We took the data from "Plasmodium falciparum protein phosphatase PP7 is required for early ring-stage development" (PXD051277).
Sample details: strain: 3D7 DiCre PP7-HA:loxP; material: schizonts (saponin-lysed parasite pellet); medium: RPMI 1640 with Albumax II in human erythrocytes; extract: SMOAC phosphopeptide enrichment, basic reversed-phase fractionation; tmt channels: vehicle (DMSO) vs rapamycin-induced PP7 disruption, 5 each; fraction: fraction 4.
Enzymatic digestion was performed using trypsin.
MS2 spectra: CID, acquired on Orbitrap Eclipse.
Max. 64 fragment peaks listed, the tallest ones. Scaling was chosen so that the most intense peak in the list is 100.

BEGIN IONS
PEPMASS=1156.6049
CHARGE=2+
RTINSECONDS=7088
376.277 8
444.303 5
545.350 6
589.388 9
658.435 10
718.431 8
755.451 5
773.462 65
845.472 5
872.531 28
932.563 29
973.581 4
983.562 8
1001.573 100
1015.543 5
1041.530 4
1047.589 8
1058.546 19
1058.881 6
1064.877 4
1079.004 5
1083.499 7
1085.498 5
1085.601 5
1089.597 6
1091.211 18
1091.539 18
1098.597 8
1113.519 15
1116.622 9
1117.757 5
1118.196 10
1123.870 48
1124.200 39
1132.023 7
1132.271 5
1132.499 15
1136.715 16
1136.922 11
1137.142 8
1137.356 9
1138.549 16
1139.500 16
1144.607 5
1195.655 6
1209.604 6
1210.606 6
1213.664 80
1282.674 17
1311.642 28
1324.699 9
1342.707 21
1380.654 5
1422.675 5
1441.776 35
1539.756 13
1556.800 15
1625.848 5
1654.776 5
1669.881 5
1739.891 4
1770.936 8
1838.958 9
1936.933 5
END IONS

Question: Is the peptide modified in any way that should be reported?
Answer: Yes (a TMT 6/10/11-plex tag on the N-terminus, phosphorylation on S9 and a TMT 6/10/11-plex tag on K16).

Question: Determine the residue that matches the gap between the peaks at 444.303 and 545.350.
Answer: Measured gap 101.047 versus residue mass 101.048: a match to threonine (T).

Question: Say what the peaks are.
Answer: y1 +K[TMT6plex] at 376.28 | y3 +NV at 589.39 | y4 +E at 718.43 | y6 +TI at 932.56 | y7 +D at 1047.59 | y9 +PS[Phospho] at 1311.64 | y11 +VE at 1539.76 | y12 +D at 1654.78 | b2 +[TMT6plex]-TI at 444.30 | b3 +T at 545.35 | b4 +L at 658.44 | b5 +D at 773.46 | b6 +V at 872.53 | b7 +E at 1001.57 | b10 +PS[Phospho]D at 1380.65 | b15 at 1936.93 | y8-H3PO4 at 1116.62 | y9-H3PO4 at 1213.66 | y10-H3PO4 at 1342.71 | y10-H2O at 1422.68 | y11-H3PO4 at 1441.78 | y12-H3PO4 at 1556.80 | y13-H3PO4 at 1669.88 | y14-H3PO4 at 1770.94 | b5-H2O at 755.45 | b7-H2O at 983.56 | b10-H3PO4 at 1282.67 | b13-H3PO4 at 1625.85 | b14-H3PO4 at 1739.89 | b15-H3PO4 at 1838.96 | a7 at 973.58

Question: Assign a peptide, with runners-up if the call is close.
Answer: [TMT6plex]-TITLDVEPS[Phospho]DTIENVK[TMT6plex] (near certain, 99%)